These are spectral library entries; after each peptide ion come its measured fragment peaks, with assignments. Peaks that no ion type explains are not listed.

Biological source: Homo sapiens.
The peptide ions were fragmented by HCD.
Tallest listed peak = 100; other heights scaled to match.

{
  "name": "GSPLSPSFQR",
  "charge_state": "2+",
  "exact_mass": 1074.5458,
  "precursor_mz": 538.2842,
  "mz_array": [117.0680, 120.0829, 145.0627, 157.0995, 173.1308, 175.1213, 183.1158, 183.1514, 185.0943, 201.1258, 211.1468, 224.1060, 242.1170, 280.1674, 298.1796, 303.1797, 327.2060, 352.1844, 355.2023, 414.2379, 424.2243, 442.2341, 457.2551, 466.2594, 617.3151, 634.3383, 703.3566, 704.3506, 721.3716, 755.3834, 834.4583, 931.5116],
  "intensity_array": [2.5, 3.1, 2.3, 2.2, 6.2, 6.0, 9.6, 45.1, 3.1, 5.4, 28.1, 14.2, 6.4, 5.5, 26.1, 1.8, 4.3, 3.5, 2.9, 2.9, 6.5, 5.2, 2.8, 8.3, 3.7, 91.2, 2.3, 3.2, 100.0, 3.9, 27.1, 10.8],
  "label": ["a2", "immonium F", "b2", "int SP-CO", "int LS-CO", "y1", "int LS-H2O", "int PL-CO", "int SP", "int LS", "int PL", "b3-H2O", "b3", "int SPL-H2O", "int SPL", "y2", "a4", "y6-H2O^2+", "b4", "a5", "b5-H2O", "b5", "y8-H2O^2+", "y8^2+", "y5-NH3", "y5", "y6-H2O", "y6-NH3", "y6", "b8-H2O", "y7", "y8"]
}
How sure: confident

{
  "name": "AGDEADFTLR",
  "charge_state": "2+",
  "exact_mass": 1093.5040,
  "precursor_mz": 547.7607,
  "mz_array": [120.0813, 129.0665, 145.0615, 173.0563, 175.1197, 201.0873, 217.0826, 244.0937, 245.0768, 271.1768, 288.2046, 298.1045, 302.0993, 316.1180, 345.1416, 355.1259, 373.1366, 389.2524, 536.3212, 651.3484, 722.3859, 833.4190, 851.4283, 966.4565, 1005.4617, 1023.4777],
  "intensity_array": [6.1, 19.5, 3.2, 10.6, 20.8, 3.9, 12.9, 39.3, 24.8, 3.0, 9.9, 4.1, 9.1, 7.2, 5.9, 9.7, 8.2, 20.7, 55.1, 76.2, 100.0, 13.1, 35.3, 21.0, 4.3, 20.3],
  "label": ["immonium F", "b2", "int GD-CO", "int GD", "y1", "int EA", "int DE-CO", "b3", "int DE", "y2-NH3", "y2", "int DEA-H2O", "int GDE", "int DEA", "a4", "b4-H2O", "b4", "y3", "y4", "y5", "y6", "y7-H2O", "y7", "y8", "y9-H2O", "y9"]
}
How sure: confident